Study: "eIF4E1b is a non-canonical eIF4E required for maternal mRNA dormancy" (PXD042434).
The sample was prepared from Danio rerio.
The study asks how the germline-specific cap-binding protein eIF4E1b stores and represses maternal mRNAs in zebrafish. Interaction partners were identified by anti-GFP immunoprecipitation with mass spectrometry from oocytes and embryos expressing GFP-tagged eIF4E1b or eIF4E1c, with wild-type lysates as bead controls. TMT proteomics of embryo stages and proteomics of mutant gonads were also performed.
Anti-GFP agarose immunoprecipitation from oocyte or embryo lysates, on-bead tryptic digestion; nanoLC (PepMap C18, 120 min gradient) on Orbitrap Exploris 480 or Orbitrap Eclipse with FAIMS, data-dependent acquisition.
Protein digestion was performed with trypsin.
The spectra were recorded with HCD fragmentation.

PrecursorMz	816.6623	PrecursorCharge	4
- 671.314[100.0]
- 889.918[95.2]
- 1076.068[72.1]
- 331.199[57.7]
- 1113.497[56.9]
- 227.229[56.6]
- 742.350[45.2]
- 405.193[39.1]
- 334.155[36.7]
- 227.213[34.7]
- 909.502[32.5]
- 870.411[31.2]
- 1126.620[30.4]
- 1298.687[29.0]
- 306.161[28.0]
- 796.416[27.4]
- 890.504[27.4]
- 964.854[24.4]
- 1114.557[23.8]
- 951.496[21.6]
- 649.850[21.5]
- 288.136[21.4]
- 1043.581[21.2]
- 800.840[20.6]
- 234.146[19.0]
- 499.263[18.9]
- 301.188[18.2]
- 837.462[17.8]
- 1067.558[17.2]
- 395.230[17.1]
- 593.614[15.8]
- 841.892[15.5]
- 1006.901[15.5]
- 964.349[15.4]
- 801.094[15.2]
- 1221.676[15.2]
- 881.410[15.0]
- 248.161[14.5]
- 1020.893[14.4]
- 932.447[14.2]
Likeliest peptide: RGDVAGN(deam)AQQDPPSDVSSFIAQIIMLNHPGK [90%]
Molecular formula: C140H223N41O47S; Theoretical neutral mass: 3262.6041 Da; Error: +4.9 ppm; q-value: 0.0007; From protein: Elongation factor 1-alpha (eef1a1l3, Q7ZWA1); Protein's organism: Danio rerio; Observed mass: 3262.620 Da; Residues the ladder does not order: R1-A5, G6-N7, Q10-D11, P12-I20, A21-I23, M25-H28, P29-K31
Matched peaks: 301.19 (y3) | 796.42 (y7) | 909.50 (y8) | 1221.68 (y11) | 1076.07 (y20++) | 499.26 (b5) | 671.31 (b7) | 742.35 (b8) | 870.41 (b9) | 1113.50 (b11) | 1067.56 (y20-NH3++)